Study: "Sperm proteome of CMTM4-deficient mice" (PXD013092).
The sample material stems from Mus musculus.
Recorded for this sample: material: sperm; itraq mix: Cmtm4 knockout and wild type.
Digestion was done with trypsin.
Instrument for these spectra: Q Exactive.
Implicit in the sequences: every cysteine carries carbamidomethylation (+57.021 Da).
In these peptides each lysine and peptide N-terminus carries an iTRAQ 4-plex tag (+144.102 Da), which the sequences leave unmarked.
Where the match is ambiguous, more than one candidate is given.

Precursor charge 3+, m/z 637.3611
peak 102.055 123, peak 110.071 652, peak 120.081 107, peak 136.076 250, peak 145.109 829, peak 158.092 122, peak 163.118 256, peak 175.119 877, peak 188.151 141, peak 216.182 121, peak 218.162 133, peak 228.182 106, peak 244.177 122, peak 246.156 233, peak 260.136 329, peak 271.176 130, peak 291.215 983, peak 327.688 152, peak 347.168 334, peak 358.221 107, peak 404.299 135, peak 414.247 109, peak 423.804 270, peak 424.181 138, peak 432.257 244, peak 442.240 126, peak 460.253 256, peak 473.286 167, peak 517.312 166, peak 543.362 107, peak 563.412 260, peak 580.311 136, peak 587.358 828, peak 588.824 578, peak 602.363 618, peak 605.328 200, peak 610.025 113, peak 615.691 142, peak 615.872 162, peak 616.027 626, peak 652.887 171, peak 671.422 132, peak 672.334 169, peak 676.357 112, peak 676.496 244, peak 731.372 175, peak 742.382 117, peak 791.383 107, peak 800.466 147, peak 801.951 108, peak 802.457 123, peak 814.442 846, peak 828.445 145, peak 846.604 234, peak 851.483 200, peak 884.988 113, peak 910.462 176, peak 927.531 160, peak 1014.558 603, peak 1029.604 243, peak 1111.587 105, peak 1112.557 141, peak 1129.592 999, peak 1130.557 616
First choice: VNM[Oxidation]TAEEEGLLKK
P(correct): 90%
Modifications: oxidation on M3; Chemical formula: C74[13C]9H144N19[15N]3O26S; Calculated mass: 1909.0556 Da; Matched intensity: 24%; Bonds covered: 7 of 12; Organism: Mus musculus; Measured neutral mass: 1909.061 Da
Annotated peaks: y1 +K at 291.215 | y2 +K at 563.412 | y3 +L at 676.496 | y5 +GL at 846.604 | y5^2 at 423.804 | y9^2 at 652.887 | b1 +V at 244.177 | b2 +N at 358.221 | b6-64 at 742.382 | a1 at 216.182 | parent-64^3 at 616.027 | imm(E) at 102.055 | tag ion at 145.109